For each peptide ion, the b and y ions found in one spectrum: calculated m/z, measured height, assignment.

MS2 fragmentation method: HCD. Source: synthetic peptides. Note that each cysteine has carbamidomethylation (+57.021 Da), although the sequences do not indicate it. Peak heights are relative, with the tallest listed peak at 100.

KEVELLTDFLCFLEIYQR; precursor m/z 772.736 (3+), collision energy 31
175.119;45.85 "y1"
258.145;6.75 "b2"
300.174;5.55 "b5++"
303.178;14.61 "y2"
357.213;6.90 "b3"
464.753;6.95 "b8++"
466.241;55.57 "y3"
486.256;11.15 "b4"
579.325;61.18 "y4"
599.340;21.66 "b5"
708.367;100.00 "y5"
712.424;23.74 "b6"
813.472;8.72 "b7"
821.452;65.48 "y6"
928.499;42.80 "b8"
968.520;56.88 "y7"
1075.567;32.18 "b9"
1128.551;50.29 "y8"
1188.651;23.68 "b10"
1241.635;11.52 "y9"
1348.682;13.43 "b11"
1495.750;6.96 "b12"

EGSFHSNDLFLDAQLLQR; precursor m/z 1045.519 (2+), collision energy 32
175.119;30.13 "y1"
274.103;8.95 "b3"
303.178;17.35 "y2"
416.262;18.26 "y3"
494.212;4.06 "b9++"
529.346;12.04 "y4"
558.231;42.99 "b5"
645.263;18.77 "b6"
657.404;8.84 "y5"
728.441;99.17 "y6"
759.306;5.22 "b7"
835.436;49.80 "y14++"
843.468;39.31 "y7"
874.333;29.52 "b8"
908.971;5.26 "y15++"
952.487;8.85 "y16++"
956.552;46.90 "y8"
980.997;5.71 "y17++"
987.417;18.08 "b9"
1103.621;60.16 "y9"
1134.485;12.27 "b10"
1216.705;60.16 "y10"
1247.569;6.91 "b11"
1331.732;24.79 "y11"
1362.596;11.74 "b12"
1433.633;3.91 "b13"
1445.775;43.53 "y12"
1532.807;100.00 "y13"
1561.692;4.46 "b14"
1669.866;11.76 "y14"

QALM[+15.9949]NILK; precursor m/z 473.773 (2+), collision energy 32
147.113;100.00 "y1"
200.103;12.79 "b2"
244.166;0.38 "y4++"
260.197;71.29 "y2"
313.187;2.35 "b3"
317.683;2.39 "y5++"
373.281;12.66 "y3"
374.225;24.08 "y6++"
409.744;1.72 "y7++"
487.324;53.37 "y4"
574.265;2.81 "b5"
634.359;67.33 "y5"
687.349;1.67 "b6"
747.443;38.45 "y6"
800.433;2.06 "b7"
818.480;12.78 "y7"

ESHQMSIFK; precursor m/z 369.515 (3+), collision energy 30
147.113;57.71 "y1"
147.594;0.67 "y2++"
204.136;1.16 "y3++"
294.181;100.00 "y2"
407.265;17.64 "y3"
445.731;3.78 "y7++"
482.199;4.85 "b4"
489.247;2.96 "y8++"
494.297;30.44 "y4"
625.338;3.39 "y5"
753.396;3.13 "y6"

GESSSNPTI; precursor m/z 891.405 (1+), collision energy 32
132.102;0.73 "y1"
187.071;10.49 "b2"
233.150;22.42 "y2"
274.103;8.58 "b3"
330.202;100.00 "y3"
361.135;2.24 "b4"
444.245;10.93 "y4"
448.167;1.68 "b5"
562.210;6.06 "b6"
659.263;2.73 "b7"
760.311;2.36 "b8"

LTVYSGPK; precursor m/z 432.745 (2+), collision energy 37
147.113;13.66 "y1"
215.139;17.85 "b2"
244.166;84.77 "y2"
276.145;0.22 "y5++"
301.187;85.45 "y3"
325.679;0.23 "y6++"
388.219;100.00 "y4"
551.282;77.29 "y5"
650.351;57.28 "y6"
751.398;38.57 "y7"

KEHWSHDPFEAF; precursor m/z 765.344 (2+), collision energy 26
166.086;10.16 "y1"
237.123;8.07 "y2"
258.145;4.84 "b2"
366.166;2.89 "y3"
395.204;8.17 "b3"
460.704;5.90 "b7++"
509.230;3.02 "b8++"
513.234;1.08 "y4"
581.283;7.75 "b4"
582.765;21.19 "b9++"
610.287;25.39 "y5"
636.775;5.35 "y10++"
647.286;90.33 "b10++"
668.315;5.77 "b5"
682.805;100.00 "b11++"
701.297;2.59 "y11++"
725.314;3.22 "y6"
805.374;8.67 "b6"
862.373;3.61 "y7"
920.401;38.35 "b7"
949.405;7.05 "y8"
1017.454;1.44 "b8"
1135.484;4.00 "y9"
1164.522;4.46 "b9"
1272.543;3.20 "y10"
1293.565;2.65 "b10"

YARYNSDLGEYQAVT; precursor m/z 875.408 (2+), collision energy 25
120.066;1.89 "y1"
219.134;8.80 "y2"
235.108;1.14 "b2"
290.171;2.94 "y3"
391.209;3.92 "b3"
418.230;4.97 "y4"
492.233;1.48 "b8++"
520.743;1.47 "b9++"
554.272;1.72 "b4"
581.293;3.37 "y5"
585.265;15.41 "b10++"
666.796;15.31 "b11++"
668.315;4.88 "b5"
730.826;42.19 "b12++"
755.347;3.13 "b6"
766.344;100.00 "b13++"
767.357;1.30 "y7"
793.876;1.75 "y14++"
815.878;18.90 "b14++"
870.374;13.48 "b7"
880.441;1.03 "y8"
983.458;18.77 "b8"
1040.480;7.54 "b9"
1169.522;38.09 "b10"
1332.585;19.04 "b11"
1460.644;11.58 "b12"
1515.707;0.86 "y13"
1531.681;13.96 "b13"

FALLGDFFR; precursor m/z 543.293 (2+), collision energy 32
175.119;7.63 "y1"
219.113;73.49 "b2"
322.187;2.20 "y2"
332.197;29.08 "b3"
377.698;1.52 "y6++"
434.240;0.66 "y7++"
445.281;0.89 "b4"
469.256;27.44 "y3"
502.302;0.12 "b5"
584.283;7.60 "y4"
617.329;0.14 "b6"
641.304;100.00 "y5"
754.388;67.14 "y6"
867.472;43.55 "y7"
938.509;12.17 "y8"

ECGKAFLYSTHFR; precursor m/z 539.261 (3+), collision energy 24
175.119;8.58 "y1"
230.127;14.21 "y3++"
280.651;11.11 "y4++"
290.081;14.37 "b2"
322.187;16.54 "y2"
324.167;33.35 "y5++"
347.102;2.60 "b3"
403.697;6.95 "b7++"
405.698;49.49 "y6++"
459.246;27.59 "y3"
462.240;14.78 "y7++"
485.229;6.38 "b8++"
528.745;5.98 "b9++"
535.775;6.60 "y8++"
546.234;3.81 "b5"
560.294;44.70 "y4"
571.293;15.23 "y9++"
635.341;7.18 "y10++"
647.326;100.00 "y5"
663.851;82.52 "y11++"
693.302;11.16 "b6"
721.332;4.94 "b12++"
743.867;9.63 "y12++"
806.387;17.63 "b7"
810.389;51.56 "y6"
923.473;7.35 "y7"
969.450;5.55 "b8"

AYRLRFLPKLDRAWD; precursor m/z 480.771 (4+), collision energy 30
134.045;36.18 "y1"
330.701;5.35 "b5++"
388.190;12.88 "y6++"
420.264;25.20 "b10+++"
460.777;76.95 "b7++"
509.303;8.69 "b8++"
510.640;17.94 "b12+++"
534.319;18.92 "b13+++"
547.262;13.37 "y4"
573.351;100.00 "b9++"
596.346;33.79 "b14+++"
662.289;59.62 "y5"
775.373;41.16 "y6"

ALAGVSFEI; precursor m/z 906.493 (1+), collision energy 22
185.128;2.34 "b2"
256.166;2.73 "b3"
261.145;8.80 "y2"
313.187;20.09 "b4"
408.213;5.89 "y3"
412.255;79.64 "b5"
495.245;22.77 "y4"
499.287;41.31 "b6"
594.313;7.24 "y5"
646.356;43.77 "b7"
651.335;21.51 "y6"
722.372;35.57 "y7"
775.398;100.00 "b8"
835.456;1.65 "y8"

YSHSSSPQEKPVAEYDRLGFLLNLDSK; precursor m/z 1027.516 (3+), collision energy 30
147.113;18.64 "y1"
234.145;96.92 "y2"
349.172;27.03 "y3"
388.162;53.91 "b3"
462.256;18.07 "y4"
475.194;34.30 "b4"
562.226;9.08 "b5"
576.299;32.47 "y5"
638.375;26.93 "y11++"
649.258;42.72 "b6"
689.383;19.97 "y6"
777.420;8.67 "y13++"
802.467;5.43 "y7"
877.460;8.36 "y15++"
975.520;44.38 "y17++"
1003.412;18.82 "b9"
1104.089;6.59 "y19++"
1131.506;26.71 "b10"
1140.040;6.81 "b20++"
1196.582;19.06 "b21++"
1216.645;100.00 "y21++"
1253.124;14.94 "b22++"
1260.161;38.65 "y22++"
1275.742;6.04 "y11"
1303.677;40.92 "y23++"
1310.146;6.65 "b23++"
1347.193;57.23 "y24++"
1950.033;8.16 "y17"